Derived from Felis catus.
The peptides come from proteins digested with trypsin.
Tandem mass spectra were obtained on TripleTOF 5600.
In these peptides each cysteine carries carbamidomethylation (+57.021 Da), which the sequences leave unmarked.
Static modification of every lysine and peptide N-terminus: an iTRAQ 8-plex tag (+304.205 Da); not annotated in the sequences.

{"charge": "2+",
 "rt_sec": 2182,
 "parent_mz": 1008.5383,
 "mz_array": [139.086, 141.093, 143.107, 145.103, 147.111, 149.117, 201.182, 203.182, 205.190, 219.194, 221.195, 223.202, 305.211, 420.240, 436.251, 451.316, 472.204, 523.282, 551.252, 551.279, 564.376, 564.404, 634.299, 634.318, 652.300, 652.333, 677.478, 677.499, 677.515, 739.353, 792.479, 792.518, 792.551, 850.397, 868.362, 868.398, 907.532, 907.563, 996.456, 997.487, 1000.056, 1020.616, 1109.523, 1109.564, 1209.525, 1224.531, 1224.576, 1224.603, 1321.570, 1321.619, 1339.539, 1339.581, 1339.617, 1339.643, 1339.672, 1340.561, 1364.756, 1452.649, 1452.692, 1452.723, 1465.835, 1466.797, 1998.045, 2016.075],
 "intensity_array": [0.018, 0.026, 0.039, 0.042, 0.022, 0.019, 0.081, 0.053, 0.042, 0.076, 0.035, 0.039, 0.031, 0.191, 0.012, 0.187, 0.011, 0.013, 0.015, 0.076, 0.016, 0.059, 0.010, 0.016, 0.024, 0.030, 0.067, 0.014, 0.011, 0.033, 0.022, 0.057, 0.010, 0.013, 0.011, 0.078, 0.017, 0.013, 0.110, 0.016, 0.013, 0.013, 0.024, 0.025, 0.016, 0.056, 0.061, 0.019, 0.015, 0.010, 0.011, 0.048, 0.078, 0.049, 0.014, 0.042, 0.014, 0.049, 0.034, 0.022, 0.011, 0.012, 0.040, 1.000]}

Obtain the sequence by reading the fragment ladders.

The neutral mass calculated from the precursor m/z 1008.5383 and charge 2+ is 2015.062 Da.

The y series goes from the C-terminus, and its starting value is water plus a proton (19.018):
y1 451.316: +432.298 = K(+304.21)
y2 564.404: +113.088 = L/I
y3 677.478: +113.074 = L/I
y4 792.518: +115.040 = D
y5 907.532: +115.014 = D
y6 1020.616: +113.084 = L/I
y ion 1364.756: +344.140 = an unread stretch
Taking the last y ion from MH+ leaves 651.31 = an unread stretch

Starting from a proton (1.007), the b series reads from the N-terminus:
b1 420.240: +419.233 = D with the terminal +304.21
b2 551.279: +131.039 = M
b3 652.333: +101.054 = T
b4 739.353: +87.020 = S
b5 868.398: +129.045 = E
b6 996.456: +128.058 = Q
b8 1224.576: +228.120 = maybe D + L/I, or E + V; order not shown
b10 1452.692: +228.116 = maybe D + L/I, or E + V; order not shown
Step from the final b ion to the whole peptide (MH+ - H2O): 545.37 = maybe K(+304.21) + L/I; order not shown

DMTSEQLDDILK is the matched peptide, and its calculated mass is 2015.071 Da. These steps cannot tell L from I.

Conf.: 0.99
Fragment assignments: [(305.211, "tag ion"), (420.240, "b1"), (451.316, "y1"), (472.204, "int(QLDD)"), (523.282, "a2"), (551.279, "b2"), (564.404, "y2"), (634.318, "b3-H2O"), (652.333, "b3"), (677.478, "y3"), (739.353, "b4"), (792.518, "y4"), (850.397, "b5-H2O"), (868.398, "b5"), (907.532, "y5"), (996.456, "b6"), (1020.616, "y6"), (1109.564, "b7"), (1224.576, "b8"), (1321.570, "b9-H2O"), (1339.581, "b9"), (1364.756, "y9"), (1452.692, "b10"), (2016.075, "p")]